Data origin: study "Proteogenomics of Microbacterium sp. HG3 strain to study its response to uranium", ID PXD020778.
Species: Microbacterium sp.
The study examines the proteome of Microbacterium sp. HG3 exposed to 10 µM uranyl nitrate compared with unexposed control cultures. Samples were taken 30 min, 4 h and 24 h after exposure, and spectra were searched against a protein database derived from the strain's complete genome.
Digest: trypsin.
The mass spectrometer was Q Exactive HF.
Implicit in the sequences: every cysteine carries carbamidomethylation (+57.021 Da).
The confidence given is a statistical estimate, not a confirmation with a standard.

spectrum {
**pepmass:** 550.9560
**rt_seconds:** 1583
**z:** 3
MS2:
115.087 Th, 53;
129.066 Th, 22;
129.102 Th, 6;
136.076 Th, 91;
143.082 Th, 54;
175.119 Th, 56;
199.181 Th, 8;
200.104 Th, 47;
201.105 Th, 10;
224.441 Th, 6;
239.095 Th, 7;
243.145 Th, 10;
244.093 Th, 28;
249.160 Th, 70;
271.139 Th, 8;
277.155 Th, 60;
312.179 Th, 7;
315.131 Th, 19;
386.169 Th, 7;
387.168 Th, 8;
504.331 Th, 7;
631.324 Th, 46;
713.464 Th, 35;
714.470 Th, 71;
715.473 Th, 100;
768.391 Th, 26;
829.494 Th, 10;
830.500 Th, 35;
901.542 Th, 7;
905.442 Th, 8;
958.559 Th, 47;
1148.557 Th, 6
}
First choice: IYLLGADHHGYVHR
Match confidence: 0.90
Also possible: nothing close
Error: +2.1 ppm; Intensity explained: 36%; Bond coverage: 5 of 13; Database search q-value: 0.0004; Residues the ladder does not order: I1-Y2, L3-D7, H9-V12
Annotated peaks: immonium Y 136.076, y1 175.119, int. GAD 244.093, a2 249.160, b2 277.155, y2 312.179, y6 768.391, y7 905.442